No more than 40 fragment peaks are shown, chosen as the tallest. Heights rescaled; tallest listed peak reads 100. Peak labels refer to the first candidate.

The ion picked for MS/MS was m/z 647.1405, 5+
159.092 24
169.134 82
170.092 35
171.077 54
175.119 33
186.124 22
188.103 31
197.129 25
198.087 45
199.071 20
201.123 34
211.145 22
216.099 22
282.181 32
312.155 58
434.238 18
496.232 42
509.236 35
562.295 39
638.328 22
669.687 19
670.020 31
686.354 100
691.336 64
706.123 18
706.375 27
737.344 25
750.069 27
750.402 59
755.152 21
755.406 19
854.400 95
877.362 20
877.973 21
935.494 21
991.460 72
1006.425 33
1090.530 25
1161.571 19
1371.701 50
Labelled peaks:
169.134,int PV-CO
175.119,y1
188.103,a2
197.129,int PV
198.087,b2-H2O
199.071,b2-NH3
211.145,int PL
216.099,b2
282.181,int PLA
312.155,int PVD
434.238,y4
496.232,y8++
509.236,b5-H2O
562.295,y5
669.687,y18+++
670.020,y18+++ iso1
686.354,y12++
691.336,y6
737.344,b7-H2O
750.069,y21+++
750.402,y13++
854.400,y7
877.973,y16++
935.494,y17++
991.460,y8
1090.530,y9
1161.571,y10
1371.701,y12
Interpretation: QSPVDIDTKAAVHDAALKPLAVHYEQATSR, probability 0.99
PTMs: none | Precursor mass error: -0.7 ppm | Share of listed intensity explained: 77% | Bond coverage: 15 of 29 | Source protein: Carbonic anhydrase (CA2, F6YS25) | Measured neutral mass: 3230.666 Da

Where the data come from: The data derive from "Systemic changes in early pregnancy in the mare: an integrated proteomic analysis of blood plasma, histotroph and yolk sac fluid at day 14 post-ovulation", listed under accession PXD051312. Derived from Equus caballus. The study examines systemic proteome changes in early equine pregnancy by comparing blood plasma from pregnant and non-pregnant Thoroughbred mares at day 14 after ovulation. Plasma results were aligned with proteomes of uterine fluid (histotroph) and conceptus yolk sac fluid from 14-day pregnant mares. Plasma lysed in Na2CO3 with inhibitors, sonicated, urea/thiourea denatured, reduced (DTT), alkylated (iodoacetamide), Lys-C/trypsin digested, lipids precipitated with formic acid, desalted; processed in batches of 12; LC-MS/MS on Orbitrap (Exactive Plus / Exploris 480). Peptides were produced with trypsin as the protease. Fragmentation type: HCD.